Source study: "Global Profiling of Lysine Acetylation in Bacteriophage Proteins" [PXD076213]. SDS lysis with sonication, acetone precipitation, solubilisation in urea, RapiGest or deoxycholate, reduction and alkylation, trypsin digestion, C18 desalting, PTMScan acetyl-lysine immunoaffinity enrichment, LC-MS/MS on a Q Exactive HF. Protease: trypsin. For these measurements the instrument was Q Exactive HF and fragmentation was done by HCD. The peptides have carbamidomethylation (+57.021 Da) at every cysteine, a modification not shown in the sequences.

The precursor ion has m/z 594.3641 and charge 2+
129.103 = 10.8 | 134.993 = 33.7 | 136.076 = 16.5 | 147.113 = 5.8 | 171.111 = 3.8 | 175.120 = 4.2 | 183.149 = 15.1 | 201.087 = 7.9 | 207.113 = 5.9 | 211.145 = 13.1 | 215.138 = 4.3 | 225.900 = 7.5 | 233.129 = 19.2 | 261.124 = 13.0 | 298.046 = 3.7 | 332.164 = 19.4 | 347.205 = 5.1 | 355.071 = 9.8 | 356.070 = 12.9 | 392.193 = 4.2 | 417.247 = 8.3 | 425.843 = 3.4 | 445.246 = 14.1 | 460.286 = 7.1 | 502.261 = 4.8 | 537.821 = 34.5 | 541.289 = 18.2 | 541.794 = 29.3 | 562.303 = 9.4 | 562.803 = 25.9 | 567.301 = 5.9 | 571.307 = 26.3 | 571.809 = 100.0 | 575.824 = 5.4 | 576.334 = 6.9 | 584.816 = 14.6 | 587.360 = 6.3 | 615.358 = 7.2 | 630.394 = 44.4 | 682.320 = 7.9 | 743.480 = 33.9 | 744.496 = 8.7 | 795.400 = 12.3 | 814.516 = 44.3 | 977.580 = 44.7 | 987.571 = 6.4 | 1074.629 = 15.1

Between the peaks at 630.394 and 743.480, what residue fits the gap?
Subtraction gives 113.086, which matches the residue mass of leucine or isoleucine (L/I) (113.084).

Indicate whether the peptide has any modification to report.
No.

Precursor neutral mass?
Evaluating 2 × (m/z − 1.00728) gives 1186.714 Da.

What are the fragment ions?
175.120 y1 +R; 347.205 y3 +AT; 460.286 y4 +I; 630.394 y6 +GL; 743.480 y7 +L; 814.516 y8 +A; 977.580 y9 +Y; 1074.629 y10 +P; 537.821 y10^2; 211.145 b2 +IP; 445.246 b4 +YA; 615.358 b6 +LG; 183.149 a2; 587.360 a6; 332.164 int. PYA; 136.076 Y immonium

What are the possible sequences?
1. IPYALGLIATR, 99%

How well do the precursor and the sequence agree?
The m/z calculates to 594.3610, so the error is +5.3 ppm.

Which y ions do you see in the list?
y1, y3, y4, y6, y7, y8, y9 and y10.

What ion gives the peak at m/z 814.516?
m/z 814.516 is identified as y8, representing the last 8 residues (ALGLIATR), charge 1+.